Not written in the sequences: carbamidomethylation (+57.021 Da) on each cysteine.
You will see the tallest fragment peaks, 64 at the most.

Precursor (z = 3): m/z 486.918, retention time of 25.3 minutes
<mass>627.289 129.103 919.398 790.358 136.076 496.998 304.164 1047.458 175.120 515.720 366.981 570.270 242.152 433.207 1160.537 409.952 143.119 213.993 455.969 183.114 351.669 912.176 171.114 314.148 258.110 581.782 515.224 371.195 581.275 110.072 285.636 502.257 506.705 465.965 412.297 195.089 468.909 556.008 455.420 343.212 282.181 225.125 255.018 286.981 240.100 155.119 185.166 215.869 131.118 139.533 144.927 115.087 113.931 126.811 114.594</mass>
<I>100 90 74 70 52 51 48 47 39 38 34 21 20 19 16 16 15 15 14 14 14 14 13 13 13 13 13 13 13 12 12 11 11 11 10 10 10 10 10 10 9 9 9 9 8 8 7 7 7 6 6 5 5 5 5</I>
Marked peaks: 627.29 = y5, 919.40 = y7, 790.36 = y6, 136.08 = imm(Y), 304.16 = y2, 1047.46 = y8, 175.12 = y1, 515.72 = y8-NH3²⁺, 570.27 = y4, 242.15 = internal LQ, 433.21 = y3, 1160.54 = y9, 143.12 = internal AV-CO, 183.11 = b2-NH3, 171.11 = internal AV, 314.15 = y5²⁺, 258.11 = internal QE, 515.22 = y8-H2O²⁺, 371.20 = internal LQE, 110.07 = imm(H), 285.64 = y4²⁺, 412.30 = b4, 195.09 = internal GH, 282.18 = b3-NH3, 240.10 = internal QE-H2O
Proposed peptide: KAVLQEYGHEER
Confidence: secure, 99%
Could also be: none found
Monoisotopic mass: 1457.7263 Da; Share of listed intensity explained: 62%; Backbone bonds with an ion: 9 of 11; Protein match: E3 ubiquitin-protein ligase TRIM32 (TRIM32, Q13049); Protein positions: 182-193; Observed mass: 1457.732 Da

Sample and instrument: Sample species: Homo sapiens. Fragmentation technique: HCD.